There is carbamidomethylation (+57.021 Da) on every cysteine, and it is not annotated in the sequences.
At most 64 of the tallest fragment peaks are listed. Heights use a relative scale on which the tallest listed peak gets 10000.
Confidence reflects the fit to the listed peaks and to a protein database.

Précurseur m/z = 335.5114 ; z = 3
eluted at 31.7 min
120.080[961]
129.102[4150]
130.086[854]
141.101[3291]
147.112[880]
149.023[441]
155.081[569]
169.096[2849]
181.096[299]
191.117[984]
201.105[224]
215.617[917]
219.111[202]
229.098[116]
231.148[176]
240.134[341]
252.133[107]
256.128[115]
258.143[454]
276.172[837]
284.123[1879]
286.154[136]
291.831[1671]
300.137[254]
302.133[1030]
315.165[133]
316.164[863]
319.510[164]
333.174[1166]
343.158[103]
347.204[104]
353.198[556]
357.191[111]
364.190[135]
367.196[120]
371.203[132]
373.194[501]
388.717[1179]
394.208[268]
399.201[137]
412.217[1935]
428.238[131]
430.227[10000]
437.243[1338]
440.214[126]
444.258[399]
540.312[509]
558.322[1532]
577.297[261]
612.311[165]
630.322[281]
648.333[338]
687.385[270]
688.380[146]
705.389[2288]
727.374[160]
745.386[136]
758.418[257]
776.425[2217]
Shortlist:
1. MPAFKPGEK (confidence 0.99)
Mods: none | Molecular formula: C46H73N11O12S | Bond coverage: 7 of 8 | Protein match: Anamorsin (CIAPIN1, Q6FI81) | Residues: 293-301 | Species: Homo sapiens | Precursor neutral mass: 1003.512 Da
Interpreted peaks: {"430.23": "y4", "129.10": "y1-H2O", "141.10": "int. PA-CO", "169.10": "int. PA", "705.39": "y6", "776.43": "y7", "412.22": "y4-H2O", "284.12": "int. PGE", "291.83": "y8³⁺", "558.32": "y5", "437.24": "y8²⁺", "388.72": "y7²⁺", "333.17": "y3", "191.12": "int. AF-CO", "120.08": "imm(F)", "215.62": "y4²⁺", "147.11": "y1", "316.16": "int. PAF", "130.09": "y1-NH3", "155.08": "int. PG", "353.20": "y6²⁺", "540.31": "y5-H2O", "258.14": "y2-H2O", "444.26": "int. PAFK", "687.39": "y6-H2O", "758.42": "y7-H2O", "300.14": "b3", "201.11": "a2", "219.11": "int. AF", "315.17": "y3-H2O", "428.24": "y8-H2O²⁺", "229.10": "b2", "347.20": "int. AFK"}

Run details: Sampled organism(s): Homo sapiens. The experiment used HCD for fragmentation.